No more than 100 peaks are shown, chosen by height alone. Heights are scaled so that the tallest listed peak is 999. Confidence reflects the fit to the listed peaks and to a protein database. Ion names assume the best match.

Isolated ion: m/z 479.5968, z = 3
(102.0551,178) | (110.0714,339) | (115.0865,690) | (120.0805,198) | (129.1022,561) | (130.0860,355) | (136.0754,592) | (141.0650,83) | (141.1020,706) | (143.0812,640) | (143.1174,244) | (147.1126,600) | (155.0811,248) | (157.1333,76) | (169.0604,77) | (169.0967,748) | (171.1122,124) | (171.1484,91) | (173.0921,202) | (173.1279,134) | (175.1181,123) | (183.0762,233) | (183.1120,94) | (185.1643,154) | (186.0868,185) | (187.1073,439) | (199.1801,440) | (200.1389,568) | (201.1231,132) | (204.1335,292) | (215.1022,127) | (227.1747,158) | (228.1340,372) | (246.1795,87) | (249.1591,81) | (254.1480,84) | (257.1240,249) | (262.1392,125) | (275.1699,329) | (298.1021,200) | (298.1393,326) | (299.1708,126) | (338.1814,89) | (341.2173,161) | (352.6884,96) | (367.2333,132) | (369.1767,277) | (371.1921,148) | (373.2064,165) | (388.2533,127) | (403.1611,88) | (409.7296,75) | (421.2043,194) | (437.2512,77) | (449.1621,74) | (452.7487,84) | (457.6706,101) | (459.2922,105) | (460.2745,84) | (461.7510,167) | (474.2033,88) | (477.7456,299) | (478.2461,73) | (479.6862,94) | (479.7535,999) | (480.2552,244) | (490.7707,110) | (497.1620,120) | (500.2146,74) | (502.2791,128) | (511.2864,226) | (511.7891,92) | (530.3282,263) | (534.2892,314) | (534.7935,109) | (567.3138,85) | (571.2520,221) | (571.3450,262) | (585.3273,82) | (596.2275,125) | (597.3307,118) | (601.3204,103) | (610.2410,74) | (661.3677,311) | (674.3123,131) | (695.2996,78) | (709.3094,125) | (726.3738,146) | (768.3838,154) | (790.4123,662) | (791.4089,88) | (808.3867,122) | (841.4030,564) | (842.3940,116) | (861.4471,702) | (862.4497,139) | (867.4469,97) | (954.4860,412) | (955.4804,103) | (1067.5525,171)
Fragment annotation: y1 at 147.1126 | y2 at 246.1795 | y3^2+ at 173.1279 | y4 at 460.2745 | y5 at 597.3307 | y5^2+ at 299.1708 | y6 at 726.3738 | y7 at 841.4030 | y7^2+ at 421.2043 | y8 at 954.4860 | y8^2+ at 477.7456 | y9^2+ at 534.2892 | b2 at 143.0812 | b3 at 257.1240 | y1-H2O at 129.1022 | y1-NH3 at 130.0860 | a2 at 115.0865 | internal NLL at 341.2173 | internal DEHD at 497.1620 | imm(E) at 102.0551 | imm(H) at 110.0714 | y8^2+ isotope at 478.2461 | y9^2+ isotope at 534.7935
Match: AANLLIDEHDVVK [99%]
Modified residues: none | Theoretical neutral mass: 1435.7671 Da | Precursor mass error: +1.0 ppm | Share of listed intensity explained: 29% | Bond coverage: 11 of 12 | Order not shown by the fragments: none

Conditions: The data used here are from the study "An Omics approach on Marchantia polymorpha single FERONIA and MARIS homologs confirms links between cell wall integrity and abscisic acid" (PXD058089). Organism: Marchantia polymorpha. Sample conditions: run type: fraction series; material: thallus with rhizoids; pooled conditions: Tak-1, Tak-2, Mpfer-1, Mpmri-1; extract: strong cation exchange fractionation; fraction: SCX fraction 6. Protease used: trypsin. MS2 spectra: HCD, acquired on Q Exactive Plus.